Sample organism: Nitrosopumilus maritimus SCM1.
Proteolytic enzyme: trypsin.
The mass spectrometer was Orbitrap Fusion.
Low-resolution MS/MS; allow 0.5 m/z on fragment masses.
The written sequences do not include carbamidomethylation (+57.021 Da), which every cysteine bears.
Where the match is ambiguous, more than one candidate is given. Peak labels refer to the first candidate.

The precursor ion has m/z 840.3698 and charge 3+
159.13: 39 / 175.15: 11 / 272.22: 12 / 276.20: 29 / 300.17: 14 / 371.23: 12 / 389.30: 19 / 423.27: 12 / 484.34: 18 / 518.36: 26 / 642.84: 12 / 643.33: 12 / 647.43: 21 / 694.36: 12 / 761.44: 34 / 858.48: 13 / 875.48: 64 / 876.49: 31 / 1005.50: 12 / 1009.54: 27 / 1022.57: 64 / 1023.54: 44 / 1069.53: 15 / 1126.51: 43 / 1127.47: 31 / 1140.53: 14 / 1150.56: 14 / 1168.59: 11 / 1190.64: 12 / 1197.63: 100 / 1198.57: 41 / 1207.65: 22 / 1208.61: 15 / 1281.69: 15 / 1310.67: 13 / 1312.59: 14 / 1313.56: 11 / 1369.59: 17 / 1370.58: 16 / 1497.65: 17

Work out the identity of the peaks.
159.13 (immonium W), 175.15 (y1), 272.22 (a2), 276.20 (y2), 300.17 (b2), 371.23 (y3-H2O), 389.30 (y3), 518.36 (y4), 647.43 (y5), 694.36 (b5), 761.44 (y6), 858.48 (y7-NH3), 875.48 (y7), 876.49 (y7 isotope), 1005.50 (y8-NH3), 1022.57 (y8), 1023.54 (y8 isotope), 1126.51 (b9), 1127.47 (b9 isotope), 1150.56 (y9), 1190.64 (y10-NH3), 1207.65 (y10), 1208.61 (y10 isotope), 1312.59 (b10), 1313.56 (b10 isotope), 1369.59 (b11), 1370.58 (b11 isotope), 1497.65 (b12)

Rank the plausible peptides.
IWQEHSDDDWGQFNNEEITR (prob. 99%)

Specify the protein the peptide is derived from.
Endonuclease GajA/Old nuclease/RecF-like AAA domain-containing protein (Nmar_1398, A9A3N2), residues 625 to 644.